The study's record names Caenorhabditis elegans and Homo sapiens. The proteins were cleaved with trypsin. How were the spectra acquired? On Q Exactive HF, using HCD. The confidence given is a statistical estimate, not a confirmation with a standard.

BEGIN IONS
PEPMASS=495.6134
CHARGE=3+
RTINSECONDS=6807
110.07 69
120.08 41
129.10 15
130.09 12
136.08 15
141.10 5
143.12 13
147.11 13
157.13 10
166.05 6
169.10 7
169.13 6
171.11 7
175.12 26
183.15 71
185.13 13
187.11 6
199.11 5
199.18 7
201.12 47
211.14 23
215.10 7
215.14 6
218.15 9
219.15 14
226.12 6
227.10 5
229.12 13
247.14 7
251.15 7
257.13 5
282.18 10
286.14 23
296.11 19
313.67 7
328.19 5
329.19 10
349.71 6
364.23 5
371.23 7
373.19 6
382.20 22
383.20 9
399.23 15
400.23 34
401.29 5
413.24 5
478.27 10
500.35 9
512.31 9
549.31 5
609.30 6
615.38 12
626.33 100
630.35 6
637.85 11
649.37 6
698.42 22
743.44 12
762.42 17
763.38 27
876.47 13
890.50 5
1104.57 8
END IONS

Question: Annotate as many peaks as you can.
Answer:
175.12,y(1) +R
400.23,y(3) +PQ
626.33,y(5) +PE
313.67,y(5)++
763.38,y(6) +H
382.20,y(6)++
876.47,y(7) +L
1104.57,y(9) +DL
637.85,y(11)++ +AV
211.14,b(2) +PL
282.18,b(3) +A
383.20,y(3)-NH3
609.30,y(5)-NH3
373.19,y(6)-H2O++
478.27,b(5)-H2O
183.15,a(2)
143.12,internal-AV-CO
157.13,internal-LA-CO
171.11,internal-AV
185.13,internal-LA
187.11,internal-VD-CO
199.11,internal-PE-CO
201.12,internal-DL-CO
215.10,internal-VD
226.12,internal-PQ
227.10,internal-PE
229.12,internal-DL
251.15,internal-LH
286.14,internal-AVD
328.19,internal-VDL
364.23,internal-LLH
399.23,internal-LAVD
110.07,imm(H)

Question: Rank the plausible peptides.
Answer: PLAVDLLHPEPQR, almost certain

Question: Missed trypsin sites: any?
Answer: None present.

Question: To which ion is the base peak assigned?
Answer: The ion at m/z 626.33 is y(5), corresponding to the last 5 residues (PEPQR), charge 1+.

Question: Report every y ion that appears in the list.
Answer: y1, y3, y5, y6, y7, y9 and y11.

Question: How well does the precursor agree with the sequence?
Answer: The error is +2.5 ppm relative to the theoretical m/z of 495.6122.